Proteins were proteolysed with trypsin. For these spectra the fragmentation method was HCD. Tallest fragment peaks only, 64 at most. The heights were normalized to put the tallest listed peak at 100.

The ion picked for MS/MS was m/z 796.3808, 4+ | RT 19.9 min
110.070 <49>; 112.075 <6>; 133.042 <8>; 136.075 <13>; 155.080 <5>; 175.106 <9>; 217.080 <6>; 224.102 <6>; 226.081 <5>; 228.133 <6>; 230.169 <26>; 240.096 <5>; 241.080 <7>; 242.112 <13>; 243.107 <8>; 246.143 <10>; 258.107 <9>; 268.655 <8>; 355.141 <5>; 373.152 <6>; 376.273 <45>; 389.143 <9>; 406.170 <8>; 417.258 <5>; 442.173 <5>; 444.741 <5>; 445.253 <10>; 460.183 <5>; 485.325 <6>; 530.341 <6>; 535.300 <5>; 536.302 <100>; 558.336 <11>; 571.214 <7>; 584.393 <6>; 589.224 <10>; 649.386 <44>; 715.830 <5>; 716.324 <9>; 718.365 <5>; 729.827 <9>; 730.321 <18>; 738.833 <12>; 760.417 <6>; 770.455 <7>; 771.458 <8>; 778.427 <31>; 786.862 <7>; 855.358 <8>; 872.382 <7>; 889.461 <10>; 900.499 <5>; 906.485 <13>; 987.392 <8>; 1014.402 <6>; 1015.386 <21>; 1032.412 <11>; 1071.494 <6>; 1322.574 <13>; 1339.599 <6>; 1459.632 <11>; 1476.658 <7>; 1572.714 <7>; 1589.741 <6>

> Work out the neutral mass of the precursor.
3181.494 Da, where the mass equals 4 times (m/z − 1.00728).

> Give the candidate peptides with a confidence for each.
1) QNYLSEHC(cam)PPLHIPGSMSEVQELC(cam)K(tmt): confident, 99%

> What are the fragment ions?
y2 536.30
imm(H) 110.07
y1 376.27
y3 649.39
y4 778.43
whole tag 230.17
b8-NH3 1015.39
b12-NH3++ 730.32
internal PGS 242.11
b11-NH3 1322.57
imm(Y) 136.08
y5 906.49
b12++ 738.83
internal PPLHI 558.34
b12-NH3 1459.63
b8 1032.41
internal PGSMSE 589.22
internal PPLH 445.25
y5-NH3 889.46
b3-NH3 389.14
b12-H2O++ 729.83
internal QE 258.11
imm(C(cam)) 133.04
b2 243.11
y2++ 268.66
b7-NH3 855.36
b3 406.17
b13-NH3++ 786.86
b13-NH3 1572.71
b7 872.38
b12 1476.66
b11 1339.60
internal VQ 228.13
internal PGS-H2O 224.10
internal SE 217.08
y4-H2O 760.42
b13 1589.74
b8-H2O 1014.40
internal PGSM 373.15
y5-H2O++ 444.74
internal QE-H2O 240.10
internal PG 155.08
internal PGSMS 460.18
b2-NH3 226.08
internal C(cam)PP 355.14

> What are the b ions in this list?
b2, b3, b7, b8, b11, b12 and b13.

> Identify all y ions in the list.
y1, y2, y3, y4 and y5.

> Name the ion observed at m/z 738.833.
For m/z 738.833, the assignment is b12++: the first 12 residues (QNYLSEHCPPLH), charge 2+.

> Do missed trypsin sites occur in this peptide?
No, none.